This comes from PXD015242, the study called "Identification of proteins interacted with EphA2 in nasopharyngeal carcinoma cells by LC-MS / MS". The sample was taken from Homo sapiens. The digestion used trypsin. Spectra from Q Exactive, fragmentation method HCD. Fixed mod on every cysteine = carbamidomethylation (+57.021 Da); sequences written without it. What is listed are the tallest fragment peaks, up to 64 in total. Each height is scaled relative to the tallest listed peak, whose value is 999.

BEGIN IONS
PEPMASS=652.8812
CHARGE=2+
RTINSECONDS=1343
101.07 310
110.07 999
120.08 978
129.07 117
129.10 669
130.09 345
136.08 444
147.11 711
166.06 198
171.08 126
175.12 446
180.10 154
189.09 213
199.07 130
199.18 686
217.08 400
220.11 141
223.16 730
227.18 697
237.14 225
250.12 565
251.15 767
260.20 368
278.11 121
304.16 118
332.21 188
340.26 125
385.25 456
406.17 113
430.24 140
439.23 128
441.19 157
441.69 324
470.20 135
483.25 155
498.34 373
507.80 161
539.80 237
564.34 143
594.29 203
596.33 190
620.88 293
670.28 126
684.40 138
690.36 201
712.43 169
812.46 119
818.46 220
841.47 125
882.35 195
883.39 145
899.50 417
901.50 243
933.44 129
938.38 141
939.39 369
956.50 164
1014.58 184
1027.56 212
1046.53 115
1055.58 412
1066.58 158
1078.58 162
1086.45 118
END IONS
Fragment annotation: y1-H2O = 129.10 | y1-NH3 = 130.09 | y1 = 147.11 | a2 = 199.18 | b2 = 227.18 | y2 = 260.20 | b3 = 340.26 | b7(2+) = 430.24 | y8(2+) = 483.25 | y9-CH4SO(2+) = 507.80 | y9(2+) = 539.80 | y10-CH4SO(2+) = 564.34 | y10(2+) = 596.33 | p-CH4SO(2+) = 620.88 | y6 = 690.36 | y7 = 818.46 | y8-CH4SO = 901.50 | y9-CH4SO = 1014.58 | b9-H2O = 1027.56 | y9 = 1078.58
Sequences that fit:
1) ILLM(ox)KDESVLK	0.99
Modified residues: oxidation on M4; Calculated monoisotopic mass: 1303.7421 Da; Mass error: +4.4 ppm; Matched intensity: 33%; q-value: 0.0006
Probable co-eluting peptide: HLVDEPQNLIK [z=2] - b2 = 251.15 | b5 = 594.29 | y7 = 841.47 | b8 = 933.44 | b9 = 1046.53 | y9 = 1055.58